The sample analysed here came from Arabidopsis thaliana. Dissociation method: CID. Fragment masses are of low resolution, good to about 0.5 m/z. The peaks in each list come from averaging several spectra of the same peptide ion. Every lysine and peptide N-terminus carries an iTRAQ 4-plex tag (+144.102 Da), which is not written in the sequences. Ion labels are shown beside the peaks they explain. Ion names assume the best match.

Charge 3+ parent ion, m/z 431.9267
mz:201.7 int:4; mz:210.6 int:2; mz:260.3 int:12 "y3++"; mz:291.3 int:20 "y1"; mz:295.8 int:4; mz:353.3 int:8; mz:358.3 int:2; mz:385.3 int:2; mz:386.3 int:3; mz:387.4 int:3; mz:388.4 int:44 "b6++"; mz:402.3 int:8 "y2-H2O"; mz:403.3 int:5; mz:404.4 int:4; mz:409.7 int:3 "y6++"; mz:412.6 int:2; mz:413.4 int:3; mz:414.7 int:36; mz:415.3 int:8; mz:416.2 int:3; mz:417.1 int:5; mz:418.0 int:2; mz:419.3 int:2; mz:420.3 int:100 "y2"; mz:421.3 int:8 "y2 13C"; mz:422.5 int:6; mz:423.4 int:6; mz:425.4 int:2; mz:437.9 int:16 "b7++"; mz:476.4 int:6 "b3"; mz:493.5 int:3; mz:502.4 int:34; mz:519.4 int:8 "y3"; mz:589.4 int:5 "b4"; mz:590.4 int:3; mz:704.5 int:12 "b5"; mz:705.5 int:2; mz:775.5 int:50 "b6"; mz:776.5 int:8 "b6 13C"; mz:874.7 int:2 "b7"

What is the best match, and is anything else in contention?
FLAIDAVEK
Confidence: 0.99

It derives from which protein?
Transketolase-1, chloroplastic (TKL-1, Q8RWV0), residues 90 to 98 (shared; other genes: 1).

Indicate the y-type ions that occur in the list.
y1, y2, y3 and y6.